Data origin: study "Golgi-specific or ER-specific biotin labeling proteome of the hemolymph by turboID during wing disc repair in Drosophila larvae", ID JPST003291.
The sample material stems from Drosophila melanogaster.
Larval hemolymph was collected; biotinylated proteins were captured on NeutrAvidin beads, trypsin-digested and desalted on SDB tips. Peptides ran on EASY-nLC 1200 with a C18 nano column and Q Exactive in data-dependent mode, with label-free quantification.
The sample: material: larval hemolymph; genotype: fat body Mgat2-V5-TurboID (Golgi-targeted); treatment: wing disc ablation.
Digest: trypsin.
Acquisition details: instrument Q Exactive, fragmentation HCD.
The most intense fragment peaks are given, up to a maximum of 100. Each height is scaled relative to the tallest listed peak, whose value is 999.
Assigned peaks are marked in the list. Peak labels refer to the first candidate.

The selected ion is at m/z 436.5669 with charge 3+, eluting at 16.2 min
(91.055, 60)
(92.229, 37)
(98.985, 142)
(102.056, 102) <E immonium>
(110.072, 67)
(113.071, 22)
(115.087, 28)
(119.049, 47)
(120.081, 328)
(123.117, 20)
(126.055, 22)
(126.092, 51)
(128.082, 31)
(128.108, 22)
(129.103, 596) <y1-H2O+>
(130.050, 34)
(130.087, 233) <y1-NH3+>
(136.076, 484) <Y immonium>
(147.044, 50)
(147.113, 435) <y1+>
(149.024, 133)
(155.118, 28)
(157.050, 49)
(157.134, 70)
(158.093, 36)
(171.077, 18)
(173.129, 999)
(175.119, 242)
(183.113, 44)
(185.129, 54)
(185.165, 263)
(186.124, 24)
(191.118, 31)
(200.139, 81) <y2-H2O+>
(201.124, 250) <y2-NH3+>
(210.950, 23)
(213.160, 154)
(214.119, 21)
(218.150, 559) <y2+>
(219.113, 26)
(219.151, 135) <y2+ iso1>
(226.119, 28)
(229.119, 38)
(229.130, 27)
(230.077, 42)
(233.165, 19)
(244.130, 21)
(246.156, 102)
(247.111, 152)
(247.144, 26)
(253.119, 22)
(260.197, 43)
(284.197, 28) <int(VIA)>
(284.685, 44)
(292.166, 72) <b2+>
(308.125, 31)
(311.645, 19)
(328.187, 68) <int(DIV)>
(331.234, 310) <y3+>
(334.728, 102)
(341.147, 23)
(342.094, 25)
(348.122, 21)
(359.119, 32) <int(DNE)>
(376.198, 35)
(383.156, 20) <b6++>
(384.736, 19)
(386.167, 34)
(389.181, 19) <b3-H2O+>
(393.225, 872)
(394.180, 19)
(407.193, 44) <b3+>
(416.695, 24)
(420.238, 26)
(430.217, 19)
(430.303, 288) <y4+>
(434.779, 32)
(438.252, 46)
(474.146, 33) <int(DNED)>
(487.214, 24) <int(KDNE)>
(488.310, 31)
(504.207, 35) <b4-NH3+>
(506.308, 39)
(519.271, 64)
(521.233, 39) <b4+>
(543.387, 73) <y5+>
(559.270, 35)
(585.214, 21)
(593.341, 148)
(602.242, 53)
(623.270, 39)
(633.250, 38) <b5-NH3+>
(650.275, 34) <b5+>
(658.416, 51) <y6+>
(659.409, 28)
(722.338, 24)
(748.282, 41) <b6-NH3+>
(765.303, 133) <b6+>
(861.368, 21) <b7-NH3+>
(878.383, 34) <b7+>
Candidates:
#1 YKDNEDIVIAK | secure, 99%
Mods: none; Chemical formula: C58H94N14O20; Calculated monoisotopic mass: 1306.6769 Da; Precursor error: +1.5 ppm; Bonds covered: 9 of 10; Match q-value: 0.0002; Taxon: Drosophila melanogaster; Measured neutral mass: 1306.679 Da